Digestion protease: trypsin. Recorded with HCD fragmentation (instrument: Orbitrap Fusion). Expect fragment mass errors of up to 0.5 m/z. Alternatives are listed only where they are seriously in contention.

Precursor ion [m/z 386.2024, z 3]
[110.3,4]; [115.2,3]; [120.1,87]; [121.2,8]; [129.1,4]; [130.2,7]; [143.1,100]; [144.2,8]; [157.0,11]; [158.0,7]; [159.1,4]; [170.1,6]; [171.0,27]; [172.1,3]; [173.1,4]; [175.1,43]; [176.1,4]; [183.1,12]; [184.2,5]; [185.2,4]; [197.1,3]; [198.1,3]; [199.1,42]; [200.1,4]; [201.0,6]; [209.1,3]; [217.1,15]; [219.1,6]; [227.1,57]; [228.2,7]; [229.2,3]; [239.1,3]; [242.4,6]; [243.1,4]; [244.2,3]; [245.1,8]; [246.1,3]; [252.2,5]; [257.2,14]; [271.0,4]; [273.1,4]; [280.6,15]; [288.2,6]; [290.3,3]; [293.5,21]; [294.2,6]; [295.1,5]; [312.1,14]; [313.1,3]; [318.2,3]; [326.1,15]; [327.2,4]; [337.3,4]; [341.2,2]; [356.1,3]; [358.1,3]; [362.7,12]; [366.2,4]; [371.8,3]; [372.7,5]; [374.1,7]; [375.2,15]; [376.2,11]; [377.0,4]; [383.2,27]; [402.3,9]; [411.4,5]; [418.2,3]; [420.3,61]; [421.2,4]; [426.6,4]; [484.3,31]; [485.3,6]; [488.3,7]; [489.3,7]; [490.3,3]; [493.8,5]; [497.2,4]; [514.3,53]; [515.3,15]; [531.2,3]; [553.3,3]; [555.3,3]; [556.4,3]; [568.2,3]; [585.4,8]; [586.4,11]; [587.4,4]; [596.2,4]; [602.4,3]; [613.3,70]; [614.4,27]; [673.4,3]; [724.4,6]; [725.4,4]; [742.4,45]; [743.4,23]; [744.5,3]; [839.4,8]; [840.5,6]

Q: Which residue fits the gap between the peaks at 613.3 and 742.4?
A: The residue mass of glutamate (E) is 129.0, which matches the gap of 129.1.

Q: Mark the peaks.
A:
120.1 → imm. F
143.1 → a2
157.0 → y1-H2O or y2^2
171.0 → b2
175.1 → y1
280.6 → y7^3
312.1 → y2
318.2 → b3
362.7 → y9^3 or y6-H2O^2
383.2 → y3
420.3 → y7^2
514.3 → y4
515.3 → y4 isotope
613.3 → y5
614.4 → y5 isotope
742.4 → y6
743.4 → y6 isotope
839.4 → y7

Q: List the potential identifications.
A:
1. AVFPEVMAHR (0.99)

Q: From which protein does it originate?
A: MxaR protein, predicted ATPase (mxaR, A0A2N9AKL9), residues 305 to 314; it is shared, with other genes numbering 1.

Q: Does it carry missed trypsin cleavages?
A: Missed sites: 0.